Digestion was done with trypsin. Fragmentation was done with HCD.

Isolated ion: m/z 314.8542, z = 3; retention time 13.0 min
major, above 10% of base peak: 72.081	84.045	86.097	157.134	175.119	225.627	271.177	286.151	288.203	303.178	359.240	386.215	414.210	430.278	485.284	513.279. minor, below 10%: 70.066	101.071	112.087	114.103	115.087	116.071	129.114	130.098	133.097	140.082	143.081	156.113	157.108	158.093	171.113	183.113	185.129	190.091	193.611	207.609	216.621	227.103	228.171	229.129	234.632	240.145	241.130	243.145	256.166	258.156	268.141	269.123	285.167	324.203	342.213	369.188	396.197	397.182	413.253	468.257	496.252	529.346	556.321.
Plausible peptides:
  REQVAALR (99%)
Modified residues: none
Calculated mass: 941.5407 Da
Precursor mass error: +0.1 ppm
Share of listed intensity explained: 85%
Bonds covered: 6 of 7
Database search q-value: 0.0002
Measured neutral mass: 941.541 Da
Peak identities: 72.081 is Imm-V | 414.210 is b3 | 359.240 is y3 | 175.119 is y1 | 430.278 is y4 | 84.045 is Imm-E-H2O | 286.151 is b2 | 386.215 is a3 | 485.284 is a4 | 86.097 is Imm-L/I | 288.203 is y2 | 513.279 is b4 | 271.177 is y2-NH3 | 157.134 is AL-CO internal | 158.093 is y1-NH3 | 112.087 is Imm-R-NH3 | 115.087 is AA-CO internal | 101.071 is Imm-Q | 185.129 is AL internal | 207.609 is b3++ | 268.141 is b2-H2O | 157.108 is y1-H2O | 342.213 is y3-NH3 | 397.182 is b3-NH3 | 143.081 is AA internal | 529.346 is y5 | 496.252 is b4-NH3 | 269.123 is b2-NH3 | 258.156 is a2 | 413.253 is y4-NH3 | 396.197 is b3-H2O | 129.114 is a1 | 256.166 is AAL internal | 171.113 is VA internal